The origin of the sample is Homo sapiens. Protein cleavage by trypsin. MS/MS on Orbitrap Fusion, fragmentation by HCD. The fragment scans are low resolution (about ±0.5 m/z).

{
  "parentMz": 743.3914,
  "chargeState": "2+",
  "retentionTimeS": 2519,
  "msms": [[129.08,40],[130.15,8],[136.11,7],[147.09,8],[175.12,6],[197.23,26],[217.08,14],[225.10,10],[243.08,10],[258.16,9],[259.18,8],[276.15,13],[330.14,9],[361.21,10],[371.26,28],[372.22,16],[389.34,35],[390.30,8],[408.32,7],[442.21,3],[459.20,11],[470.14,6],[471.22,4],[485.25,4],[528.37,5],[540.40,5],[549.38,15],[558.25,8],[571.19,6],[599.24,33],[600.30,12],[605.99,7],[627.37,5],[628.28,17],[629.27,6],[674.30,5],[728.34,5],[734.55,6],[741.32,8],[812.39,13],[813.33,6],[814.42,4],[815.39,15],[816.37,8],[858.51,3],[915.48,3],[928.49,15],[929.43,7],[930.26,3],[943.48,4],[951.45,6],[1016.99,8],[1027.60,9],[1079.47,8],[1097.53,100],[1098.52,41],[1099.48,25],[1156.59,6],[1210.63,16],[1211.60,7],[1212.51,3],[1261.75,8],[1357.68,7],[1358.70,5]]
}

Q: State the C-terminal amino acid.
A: K = lysine.

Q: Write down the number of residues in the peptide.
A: Residues: 14.

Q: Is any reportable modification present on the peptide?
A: No.

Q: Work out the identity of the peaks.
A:
147.09 y1 +K
408.32 y4 +SSS
571.19 y5 +Y
628.28 y6 +G
741.32 y7 +I
812.39 y8 +A
943.48 y9 +M
1097.53 y11 +PG
549.38 y11++
1210.63 y12 +L
605.99 y12++
1357.68 y13 +F
276.15 b2 +KF
389.34 b3 +L
674.30 b6 +PGM
858.51 b8 +AI
915.48 b9 +G
129.08 y1-H2O
217.08 y2-NH3
1079.47 y11-H2O
258.16 b2-H2O
371.26 b3-H2O
728.34 b7-NH3
361.21 a3
734.55 prec-H2O++
136.11 Imm-Y
390.30 b3 isotope
629.27 y6 isotope
813.33 y8 isotope
1098.52 y11 isotope
1211.60 y12 isotope
1358.70 y13 isotope

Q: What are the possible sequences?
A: KFLPGMAIGYSSSK (confidence 0.99)

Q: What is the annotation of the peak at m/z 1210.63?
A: The ion y12 gives the peak at m/z 1210.63; it corresponds to the last 12 residues (LPGMAIGYSSSK), charge 1+.

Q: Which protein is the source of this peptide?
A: Spermidine synthase (SRM, P19623), residues 135 to 148.

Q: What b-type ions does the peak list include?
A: b2, b3, b6, b8 and b9.